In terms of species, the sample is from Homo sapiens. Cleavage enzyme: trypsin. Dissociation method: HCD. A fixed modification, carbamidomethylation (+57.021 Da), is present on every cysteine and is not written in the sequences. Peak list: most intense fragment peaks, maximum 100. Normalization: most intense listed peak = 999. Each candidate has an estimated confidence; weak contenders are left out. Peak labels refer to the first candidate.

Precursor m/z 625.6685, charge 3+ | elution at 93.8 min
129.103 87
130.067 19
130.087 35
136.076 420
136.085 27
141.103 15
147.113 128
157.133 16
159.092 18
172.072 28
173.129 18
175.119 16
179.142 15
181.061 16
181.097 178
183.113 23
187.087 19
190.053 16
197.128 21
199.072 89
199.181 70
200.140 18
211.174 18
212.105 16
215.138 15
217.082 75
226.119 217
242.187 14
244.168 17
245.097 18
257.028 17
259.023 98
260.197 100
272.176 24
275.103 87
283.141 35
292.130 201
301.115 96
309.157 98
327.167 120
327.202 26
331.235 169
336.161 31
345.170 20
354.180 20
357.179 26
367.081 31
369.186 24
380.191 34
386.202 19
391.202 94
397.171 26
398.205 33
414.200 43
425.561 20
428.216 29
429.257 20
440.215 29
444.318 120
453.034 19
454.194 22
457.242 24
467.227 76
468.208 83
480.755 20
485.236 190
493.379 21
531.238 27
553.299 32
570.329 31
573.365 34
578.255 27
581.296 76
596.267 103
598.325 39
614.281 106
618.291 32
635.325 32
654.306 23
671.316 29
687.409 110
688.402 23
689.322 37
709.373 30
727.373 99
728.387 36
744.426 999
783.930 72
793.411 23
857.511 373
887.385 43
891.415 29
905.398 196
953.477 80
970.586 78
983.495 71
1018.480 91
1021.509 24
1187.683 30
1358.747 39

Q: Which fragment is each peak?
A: 147.11: y1, 260.20: y2, 331.24: y3, 444.32: y4, 573.37: y5, 687.41: y6, 744.43: y7, 857.51: y8, 429.26: y8++, 970.59: y9, 1358.75: y13, 292.13: b2, 618.29: b5, 689.32: b6, 905.40: b8, 1018.48: b9, 129.10: y1-H2O, 130.09: y1-NH3, 242.19: y2-H2O, 783.93: y15-NH3++, 275.10: b2-NH3, 671.32: b6-H2O, 887.39: b8-H2O, 172.07: int. GN, 199.07: int. SE-H2O, 217.08: int. SE, 226.12: int. QP, 301.12: int. GNE, 309.16: int. PQT-H2O, 327.17: int. PQT, 354.18: int. QPQ, 357.18: int. NEL, 398.21: int. PQTA, 414.20: int. IGNE, 428.22: int. NELA, 485.24: int. PQTAS, 614.28: int. PQTASE, 136.08: immonium Y

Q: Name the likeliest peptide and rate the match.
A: YQPQTASELIGNELAIK
Est. probability: 0.99
Also possible: none close

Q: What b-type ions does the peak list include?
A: b2, b5, b6, b8 and b9.

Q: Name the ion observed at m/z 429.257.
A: The peak at m/z 429.257 comes from y8++, that is, the last 8 residues (IGNELAIK), charge 2+.

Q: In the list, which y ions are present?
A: y1, y2, y3, y4, y5, y6, y7, y8, y9 and y13.